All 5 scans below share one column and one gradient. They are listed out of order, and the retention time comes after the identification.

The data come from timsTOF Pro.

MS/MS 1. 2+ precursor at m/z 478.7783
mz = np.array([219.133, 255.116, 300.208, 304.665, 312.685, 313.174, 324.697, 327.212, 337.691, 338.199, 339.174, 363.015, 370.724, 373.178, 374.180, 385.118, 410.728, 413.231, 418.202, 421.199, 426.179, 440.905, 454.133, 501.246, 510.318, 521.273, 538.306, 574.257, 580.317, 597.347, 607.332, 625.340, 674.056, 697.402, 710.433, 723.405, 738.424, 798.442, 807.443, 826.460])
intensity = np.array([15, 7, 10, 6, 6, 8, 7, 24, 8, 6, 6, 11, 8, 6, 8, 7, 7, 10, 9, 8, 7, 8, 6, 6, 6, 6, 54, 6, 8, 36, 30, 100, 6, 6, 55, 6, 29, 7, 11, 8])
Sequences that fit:
1. RGIPNSISI - 99%
Ion assignments: y2 +SI 219.133, b3 +RGI 327.212, b5 +PN 538.306, b6 +S 625.340, b6^2 313.174, b7 +I 738.424, b8^2 +S 413.231, b6-H2O 607.332, b8-H2O 807.443, a6 597.347, a7 710.433
RT: 27.0 min

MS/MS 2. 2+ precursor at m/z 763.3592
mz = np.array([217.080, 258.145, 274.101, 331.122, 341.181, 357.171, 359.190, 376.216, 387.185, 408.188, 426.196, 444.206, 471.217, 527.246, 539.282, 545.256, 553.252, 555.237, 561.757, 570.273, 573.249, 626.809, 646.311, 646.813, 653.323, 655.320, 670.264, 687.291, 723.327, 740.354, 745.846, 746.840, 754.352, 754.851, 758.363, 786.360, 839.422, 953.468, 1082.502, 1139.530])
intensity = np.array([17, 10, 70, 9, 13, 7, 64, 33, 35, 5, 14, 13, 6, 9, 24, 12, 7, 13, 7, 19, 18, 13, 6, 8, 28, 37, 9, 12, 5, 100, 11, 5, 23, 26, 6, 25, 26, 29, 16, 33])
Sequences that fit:
1. SEGIGENVSNYTQK - 99%
Ion assignments: y3 +TQK 376.216, y4 +Y 539.282, y5 +N 653.323, y6 +S 740.354, y7 +V 839.422, y8 +N 953.468, y9 +E 1082.502, y10 +G 1139.530, y10^2 570.273, y11^2 +I 626.809, y12^2 +G 655.320, b2 +SE 217.080, b3 +G 274.101, b4 +I 387.185, b5 +G 444.206, b6 +E 573.249, b7 +N 687.291, b8 +V 786.360, y2-NH3 258.145, y3-NH3 359.190, y6-NH3 723.327, y10-NH3^2 561.757, y12-H2O^2 646.311, y12-NH3^2 646.813, b5-H2O 426.196, b6-H2O 555.237, b7-NH3 670.264, a6 545.256, a8 758.363, precursor-H2O^2 754.352, precursor-NH3^2 754.851
RT: 19.7 min

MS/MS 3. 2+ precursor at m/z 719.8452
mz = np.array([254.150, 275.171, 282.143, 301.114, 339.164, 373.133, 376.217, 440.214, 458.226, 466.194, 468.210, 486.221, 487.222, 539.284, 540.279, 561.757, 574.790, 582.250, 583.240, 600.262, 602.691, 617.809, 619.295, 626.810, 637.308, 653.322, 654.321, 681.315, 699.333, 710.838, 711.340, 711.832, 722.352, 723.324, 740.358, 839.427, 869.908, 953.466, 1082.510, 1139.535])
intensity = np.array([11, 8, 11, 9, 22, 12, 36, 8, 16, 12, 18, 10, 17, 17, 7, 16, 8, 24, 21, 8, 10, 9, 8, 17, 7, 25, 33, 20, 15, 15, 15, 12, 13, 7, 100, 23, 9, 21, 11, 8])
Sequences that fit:
1. EGIGENVSNYTQK - 99%
Ion assignments: y2 +QK 275.171, y3 +T 376.217, y4 +Y 539.284, y5 +N 653.322, y6 +S 740.358, y7 +V 839.427, y8 +N 953.466, y9 +E 1082.510, y10 +G 1139.535, y11^2 +I 626.810, b5 486.221, b6 +N 600.262, b7 +V 699.333, y6-H2O 722.352, y6-NH3 723.324, y10-NH3^2 561.757, y11-H2O^2 617.809, b3-H2O 282.143, b4-H2O 339.164, b5-H2O 468.210, b6-H2O 582.250, b6-NH3 583.240, b7-H2O 681.315, a5 458.226, precursor-H2O^2 710.838, precursor-NH3^2 711.340, int GEN 301.114, int SNYT 466.194
RT: 19.6 min

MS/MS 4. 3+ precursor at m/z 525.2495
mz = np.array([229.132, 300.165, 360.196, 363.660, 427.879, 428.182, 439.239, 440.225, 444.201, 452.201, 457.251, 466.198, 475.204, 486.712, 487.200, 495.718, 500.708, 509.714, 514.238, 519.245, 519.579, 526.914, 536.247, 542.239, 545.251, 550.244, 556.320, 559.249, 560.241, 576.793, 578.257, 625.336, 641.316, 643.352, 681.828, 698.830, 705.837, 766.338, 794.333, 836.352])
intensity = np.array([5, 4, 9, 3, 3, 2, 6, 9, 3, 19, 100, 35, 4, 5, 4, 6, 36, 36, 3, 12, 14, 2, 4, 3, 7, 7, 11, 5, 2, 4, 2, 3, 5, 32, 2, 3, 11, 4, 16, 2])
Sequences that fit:
1. YEERSEHSVPGQR - 99%
Ion assignments: y3 +GQR 360.196, y4 +P 457.251, y4^2 229.132, y5 +V 556.320, y6 +S 643.352, y10^2 576.793, y11^2 +E 641.316, y11^3 427.879, y12^2 +E 705.837, b4 578.257, b6 +SE 794.333, b7^2 +H 466.198, b8^2 +S 509.714, b9^2 +V 559.249, y4-H2O 439.239, y4-NH3 440.225, y6-H2O 625.336, b4-H2O 560.241, b8-H2O^2 500.708, b9-H2O^2 550.244, a6 766.338, precursor-H2O^3 519.245, precursor-NH3^3 519.579
RT: 7.9 min

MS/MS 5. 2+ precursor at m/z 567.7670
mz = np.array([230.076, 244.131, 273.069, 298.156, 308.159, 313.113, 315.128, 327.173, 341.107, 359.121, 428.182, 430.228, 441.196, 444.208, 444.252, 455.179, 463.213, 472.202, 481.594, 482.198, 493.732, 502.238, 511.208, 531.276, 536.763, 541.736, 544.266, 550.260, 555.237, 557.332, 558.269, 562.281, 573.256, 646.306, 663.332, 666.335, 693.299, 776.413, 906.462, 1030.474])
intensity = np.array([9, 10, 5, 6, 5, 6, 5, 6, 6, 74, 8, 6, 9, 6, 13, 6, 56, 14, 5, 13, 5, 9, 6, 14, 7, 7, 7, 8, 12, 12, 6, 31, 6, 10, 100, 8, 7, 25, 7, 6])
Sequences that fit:
1. NDELTVKDSN - 99%
Ion assignments: y4 463.213, y5 +V 562.281, y6 +T 663.332, y7 +L 776.413, b2 +ND 230.076, b3 +E 359.121, b4 +L 472.202, b5 +T 573.256, y5-H2O 544.266, y6-NH3 646.306, y9-NH3^2 502.238, b3-H2O 341.107, b4-NH3 455.179, b5-H2O 555.237, a4 444.208, int VKDS 430.228
RT: 12.4 min